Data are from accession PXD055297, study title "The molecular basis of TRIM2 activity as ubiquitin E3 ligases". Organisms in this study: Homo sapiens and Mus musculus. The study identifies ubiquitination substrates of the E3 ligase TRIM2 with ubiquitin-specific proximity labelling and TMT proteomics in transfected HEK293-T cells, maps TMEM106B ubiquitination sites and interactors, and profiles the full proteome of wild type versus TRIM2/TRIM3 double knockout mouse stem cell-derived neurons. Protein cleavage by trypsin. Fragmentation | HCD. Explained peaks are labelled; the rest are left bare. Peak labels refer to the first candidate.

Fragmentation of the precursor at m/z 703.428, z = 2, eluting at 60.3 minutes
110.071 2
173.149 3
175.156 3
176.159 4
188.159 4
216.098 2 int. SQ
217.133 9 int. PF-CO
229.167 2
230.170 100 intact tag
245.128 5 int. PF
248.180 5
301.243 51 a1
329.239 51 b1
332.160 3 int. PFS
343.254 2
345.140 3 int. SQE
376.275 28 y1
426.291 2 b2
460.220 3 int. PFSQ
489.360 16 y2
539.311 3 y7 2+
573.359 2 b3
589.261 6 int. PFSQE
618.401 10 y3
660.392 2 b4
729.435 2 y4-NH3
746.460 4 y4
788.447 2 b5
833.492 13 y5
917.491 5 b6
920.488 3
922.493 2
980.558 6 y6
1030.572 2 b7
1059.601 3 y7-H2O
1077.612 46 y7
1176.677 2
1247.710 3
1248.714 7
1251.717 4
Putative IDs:
#1 (+229.16)-VPFSQEIK(+229.16) 99%
Monoisotopic mass: 1404.8382 Da; Explained intensity: 89%; Bonds covered: 7 of 7